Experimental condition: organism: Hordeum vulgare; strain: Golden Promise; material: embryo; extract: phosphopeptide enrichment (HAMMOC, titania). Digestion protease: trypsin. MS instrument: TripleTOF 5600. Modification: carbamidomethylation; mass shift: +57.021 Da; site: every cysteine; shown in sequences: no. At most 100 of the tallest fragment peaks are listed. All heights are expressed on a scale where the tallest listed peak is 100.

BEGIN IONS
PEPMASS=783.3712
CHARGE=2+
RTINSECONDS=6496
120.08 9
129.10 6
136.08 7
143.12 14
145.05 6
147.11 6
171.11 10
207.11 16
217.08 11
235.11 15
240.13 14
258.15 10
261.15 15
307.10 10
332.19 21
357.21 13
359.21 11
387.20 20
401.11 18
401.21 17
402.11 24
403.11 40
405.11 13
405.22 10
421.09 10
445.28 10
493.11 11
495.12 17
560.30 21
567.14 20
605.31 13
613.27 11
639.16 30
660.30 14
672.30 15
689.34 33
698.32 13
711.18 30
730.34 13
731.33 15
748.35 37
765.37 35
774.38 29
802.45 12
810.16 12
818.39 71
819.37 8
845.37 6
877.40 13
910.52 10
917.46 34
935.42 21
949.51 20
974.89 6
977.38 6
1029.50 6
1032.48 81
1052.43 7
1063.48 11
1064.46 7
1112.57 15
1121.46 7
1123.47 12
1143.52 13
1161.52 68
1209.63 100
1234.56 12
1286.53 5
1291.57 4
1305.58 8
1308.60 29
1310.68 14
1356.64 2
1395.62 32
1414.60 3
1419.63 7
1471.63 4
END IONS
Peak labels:
| m/z | ion |
|---|---|
| 261.15 | y2 |
| 332.19 | y3 |
| 445.28 | y4 |
| 560.30 | y5 |
| 689.34 | y6 |
| 818.39 | y7 |
| 917.46 | y8 |
| 1032.48 | y9 |
| 1161.52 | y10 |
| 1308.60 | y11 |
| 1395.62 | y12 |
| 698.32 | y12^2 |
| 171.11 | b2 |
| 258.15 | b3 |
| 748.35 | b7 |
| 877.40 | b8 |
| 1121.46 | b10 |
| 1234.56 | b11 |
| 1305.58 | b12 |
| 1419.63 | b13 |
| 129.10 | y1-H2O |
| 1143.52 | y10-H2O |
| 1291.57 | y11-NH3 |
| 240.13 | b3-H2O |
| 387.20 | b4-H2O |
| 730.34 | b7-H2O |
| 143.12 | a2 |
| 207.11 | internal-SF-CO |
| 235.11 | internal-SF |
| 120.08 | imm. F |
Peptide matches:
1. GLSFEDVEEDLANK, 99%
Modifications: none
Chemical formula: C67H104N16O27
Theoretical neutral mass: 1564.7257 Da
Intensity explained: 48%
Backbone bonds with an ion: 12 of 13
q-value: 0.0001